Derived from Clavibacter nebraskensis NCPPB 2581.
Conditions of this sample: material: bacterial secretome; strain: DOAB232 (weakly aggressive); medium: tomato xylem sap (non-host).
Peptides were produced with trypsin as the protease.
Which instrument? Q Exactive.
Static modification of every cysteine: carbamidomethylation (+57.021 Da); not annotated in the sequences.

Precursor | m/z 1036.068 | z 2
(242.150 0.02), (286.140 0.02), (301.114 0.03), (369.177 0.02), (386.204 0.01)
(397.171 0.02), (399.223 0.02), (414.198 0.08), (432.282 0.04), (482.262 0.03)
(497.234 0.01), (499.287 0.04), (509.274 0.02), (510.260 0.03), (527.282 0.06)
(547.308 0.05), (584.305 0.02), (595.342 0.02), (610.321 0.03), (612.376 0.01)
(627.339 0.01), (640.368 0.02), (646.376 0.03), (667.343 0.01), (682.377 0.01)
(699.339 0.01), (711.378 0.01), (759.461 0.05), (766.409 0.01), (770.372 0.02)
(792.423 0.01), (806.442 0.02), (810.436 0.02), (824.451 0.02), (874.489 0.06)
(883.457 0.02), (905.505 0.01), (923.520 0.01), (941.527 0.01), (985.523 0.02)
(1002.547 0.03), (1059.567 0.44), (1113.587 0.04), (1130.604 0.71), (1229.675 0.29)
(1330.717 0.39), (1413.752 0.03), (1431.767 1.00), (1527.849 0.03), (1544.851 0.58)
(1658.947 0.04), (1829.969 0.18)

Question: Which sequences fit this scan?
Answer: IQGDIITTVAGQDLVDALTK
Certainty: confident, 99%

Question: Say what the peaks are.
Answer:
- 432.282: y4+
- 547.308: y5+
- 646.376: y6+
- 759.461: y7+
- 874.489: y8+
- 1002.547: y9+
- 1059.567: y10+
- 1130.604: y11+
- 1229.675: y12+
- 1330.717: y13+
- 1431.767: y14+
- 1544.851: y15+
- 1829.969: y18+
- 242.150: b2+
- 414.198: b4+
- 527.282: b5+
- 640.368: b6+
- 941.527: b9+
- 985.523: y9-NH3+
- 1113.587: y11-NH3+
- 1413.752: y14-H2O+
- 397.171: b4-NH3+
- 509.274: b5-H2O+
- 510.260: b5-NH3+
- 824.451: b8-H2O+
- 923.520: b9-H2O+
- 386.204: a4+
- 499.287: a5+
- 286.140: internal GDI
- 301.114: internal QGD
- 399.223: internal GDII

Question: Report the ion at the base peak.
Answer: The ion observed at m/z 1431.767 is y14+. It represents the last 14 residues (TTVAGQDLVDALTK), charge 1+.

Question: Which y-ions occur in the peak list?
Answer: y4, y5, y6, y7, y8, y9, y10, y11, y12, y13, y14, y15 and y18.

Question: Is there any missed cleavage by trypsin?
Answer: The peptide contains none.